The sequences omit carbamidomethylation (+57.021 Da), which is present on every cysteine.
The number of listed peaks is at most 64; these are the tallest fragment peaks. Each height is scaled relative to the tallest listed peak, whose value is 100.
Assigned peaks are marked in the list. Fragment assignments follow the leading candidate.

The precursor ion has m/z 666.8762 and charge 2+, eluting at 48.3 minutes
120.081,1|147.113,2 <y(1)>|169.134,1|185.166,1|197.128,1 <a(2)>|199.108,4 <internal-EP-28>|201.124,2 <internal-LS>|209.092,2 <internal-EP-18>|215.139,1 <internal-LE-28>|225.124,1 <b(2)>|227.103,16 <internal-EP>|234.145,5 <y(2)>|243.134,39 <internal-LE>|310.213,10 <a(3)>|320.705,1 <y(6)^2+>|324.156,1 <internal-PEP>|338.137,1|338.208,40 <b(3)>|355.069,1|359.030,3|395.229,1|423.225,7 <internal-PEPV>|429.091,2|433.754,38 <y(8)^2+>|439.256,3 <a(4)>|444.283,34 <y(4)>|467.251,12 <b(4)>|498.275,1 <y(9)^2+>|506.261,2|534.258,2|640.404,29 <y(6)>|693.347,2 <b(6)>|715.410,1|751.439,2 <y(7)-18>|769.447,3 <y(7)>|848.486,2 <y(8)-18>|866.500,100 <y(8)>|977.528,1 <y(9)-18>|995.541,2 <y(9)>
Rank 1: [-17.0265]-QLLEPEPVPLSK, probability 0.99
Mods: cyclisation to pyroglutamate on the N-terminus | Chemical formula: C62H101N13O19 | Explained intensity: 95% | Bonds covered: 8 of 11 | Protein match: Oxysterol-binding protein-related protein 6 (OSBPL6, Q9BZF3) | Location: 54-65 | Protein's organism: Homo sapiens | Precursor neutral mass: 1331.738 Da

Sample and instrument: Biological source: Homo sapiens. Digest: trypsin. These are HCD spectra.